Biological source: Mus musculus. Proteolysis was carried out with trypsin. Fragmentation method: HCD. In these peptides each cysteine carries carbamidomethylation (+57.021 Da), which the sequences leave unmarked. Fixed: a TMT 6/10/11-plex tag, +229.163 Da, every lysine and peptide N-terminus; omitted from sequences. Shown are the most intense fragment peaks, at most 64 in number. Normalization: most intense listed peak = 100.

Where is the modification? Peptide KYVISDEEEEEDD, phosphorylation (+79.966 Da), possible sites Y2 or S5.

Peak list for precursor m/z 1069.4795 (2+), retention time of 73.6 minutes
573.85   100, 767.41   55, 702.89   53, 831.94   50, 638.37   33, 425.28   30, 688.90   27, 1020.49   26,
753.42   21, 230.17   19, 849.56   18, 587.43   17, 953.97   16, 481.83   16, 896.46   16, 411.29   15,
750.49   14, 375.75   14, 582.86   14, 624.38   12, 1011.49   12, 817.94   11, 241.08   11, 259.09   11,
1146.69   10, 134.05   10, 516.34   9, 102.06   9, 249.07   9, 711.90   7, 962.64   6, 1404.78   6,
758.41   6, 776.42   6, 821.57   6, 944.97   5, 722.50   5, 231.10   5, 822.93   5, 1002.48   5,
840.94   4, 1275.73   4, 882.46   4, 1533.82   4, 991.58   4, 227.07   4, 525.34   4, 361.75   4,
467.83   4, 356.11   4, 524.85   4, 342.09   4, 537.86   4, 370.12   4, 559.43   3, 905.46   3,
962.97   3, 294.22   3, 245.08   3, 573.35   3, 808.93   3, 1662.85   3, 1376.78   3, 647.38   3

The modification sits at S5, so the peptide is KYVIS(ph)DEEEEEDD. The evidence from b2 at 750.49, b3 at 849.56 and b4 at 962.64 fits S5 and not Y2.

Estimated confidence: 0.99
Annotated peaks:
b6-98^2 573.85
b9-98^2 767.41
b8-98^2 702.89
b10-98^2 831.94
b7-98^2 638.37
precursor-98^2 1020.49
cleaved tag 230.17
b3 849.56
b1 587.43
b12-98^2 953.97
b11-98^2 896.46
b2 750.49
int. EE-18 241.08
int. EE 259.09
b6-98 1146.69
y1 134.05
imm(E) 102.06
y2 249.07
b4 962.64
b8-98 1404.78
a3 821.57
a2 722.50
int. EE-28 231.10
b7-98 1275.73
b9-98 1533.82
int. DE-18 227.07
a1 559.43
int. DE 245.08
b10-98 1662.85